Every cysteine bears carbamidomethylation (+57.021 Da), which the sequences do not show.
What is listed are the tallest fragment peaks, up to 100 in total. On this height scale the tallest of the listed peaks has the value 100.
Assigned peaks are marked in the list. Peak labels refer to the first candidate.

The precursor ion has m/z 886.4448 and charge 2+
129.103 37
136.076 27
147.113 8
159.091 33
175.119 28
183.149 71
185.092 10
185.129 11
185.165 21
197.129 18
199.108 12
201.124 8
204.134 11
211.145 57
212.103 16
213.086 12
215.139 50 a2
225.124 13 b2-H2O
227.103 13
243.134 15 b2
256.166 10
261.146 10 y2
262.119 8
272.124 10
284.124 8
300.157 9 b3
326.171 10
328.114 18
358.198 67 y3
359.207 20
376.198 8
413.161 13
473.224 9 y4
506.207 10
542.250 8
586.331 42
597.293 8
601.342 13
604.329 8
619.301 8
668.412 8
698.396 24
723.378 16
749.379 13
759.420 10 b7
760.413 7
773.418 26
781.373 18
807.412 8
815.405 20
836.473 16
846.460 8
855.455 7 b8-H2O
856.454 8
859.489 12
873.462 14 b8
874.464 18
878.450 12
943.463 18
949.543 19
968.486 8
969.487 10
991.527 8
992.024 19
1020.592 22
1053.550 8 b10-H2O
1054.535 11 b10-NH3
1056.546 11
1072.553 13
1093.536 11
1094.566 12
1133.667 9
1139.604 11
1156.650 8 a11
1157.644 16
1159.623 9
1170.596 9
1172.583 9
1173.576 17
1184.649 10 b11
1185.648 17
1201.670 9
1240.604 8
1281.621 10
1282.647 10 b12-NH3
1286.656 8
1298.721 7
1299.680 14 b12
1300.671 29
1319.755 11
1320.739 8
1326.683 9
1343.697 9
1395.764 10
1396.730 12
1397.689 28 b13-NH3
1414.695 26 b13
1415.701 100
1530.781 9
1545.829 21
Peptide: EIGFGVRNPTIDDPIE
Probability correct: 99%
Mods: none
Chemical formula: C78H122N20O27
Calculated mass: 1770.8788 Da
Mass error: -2.1 ppm
Matched intensity: 19%
Cleavages seen: 8 of 15
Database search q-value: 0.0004
Species: Frankia alni
Order taken from the database: E1-I2, F4-R7, P9-I11, I15-E16

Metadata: The biological material was derived from Frankia alni ACN14a. Proteins were digested with trypsin. Data were collected on Q Exactive.